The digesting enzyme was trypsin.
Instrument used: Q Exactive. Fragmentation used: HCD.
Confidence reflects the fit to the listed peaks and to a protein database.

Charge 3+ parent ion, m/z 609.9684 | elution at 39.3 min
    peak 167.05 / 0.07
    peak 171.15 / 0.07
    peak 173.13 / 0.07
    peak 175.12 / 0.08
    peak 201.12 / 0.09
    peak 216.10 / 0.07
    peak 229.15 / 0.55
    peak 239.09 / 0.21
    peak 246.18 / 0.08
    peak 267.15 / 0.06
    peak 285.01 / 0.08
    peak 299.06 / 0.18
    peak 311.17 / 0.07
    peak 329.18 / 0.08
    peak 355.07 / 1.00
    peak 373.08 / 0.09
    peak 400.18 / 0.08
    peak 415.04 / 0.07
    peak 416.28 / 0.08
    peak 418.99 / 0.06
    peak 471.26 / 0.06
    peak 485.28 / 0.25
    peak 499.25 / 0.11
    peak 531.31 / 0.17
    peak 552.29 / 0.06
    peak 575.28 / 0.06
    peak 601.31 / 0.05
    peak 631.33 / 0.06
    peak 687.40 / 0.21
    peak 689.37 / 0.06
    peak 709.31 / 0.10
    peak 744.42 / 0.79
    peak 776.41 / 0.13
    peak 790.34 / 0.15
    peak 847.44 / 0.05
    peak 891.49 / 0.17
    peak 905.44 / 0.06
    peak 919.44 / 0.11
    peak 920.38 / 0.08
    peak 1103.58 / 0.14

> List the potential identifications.
LSQMNTDFFGGVDAVVK
P(correct): 0.99

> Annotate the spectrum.
744.42 y8, 229.15 y2-NH3, 687.40 y7, 531.31 y5, 891.49 y9, 790.34 b7, 201.12 b2, 416.28 y4, 329.18 b3, 246.18 y2, 920.38 b8-NH3, 311.17 b3-H2O, 173.13 y3++, 216.10 SQ internal

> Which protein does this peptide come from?
Coatomer subunit alpha (LOC104238264, A0A1U7XVB3, Nicotiana sylvestris), residues 181 to 197; it is shared, with other genes numbering 5.

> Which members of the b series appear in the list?
b2, b3 and b7.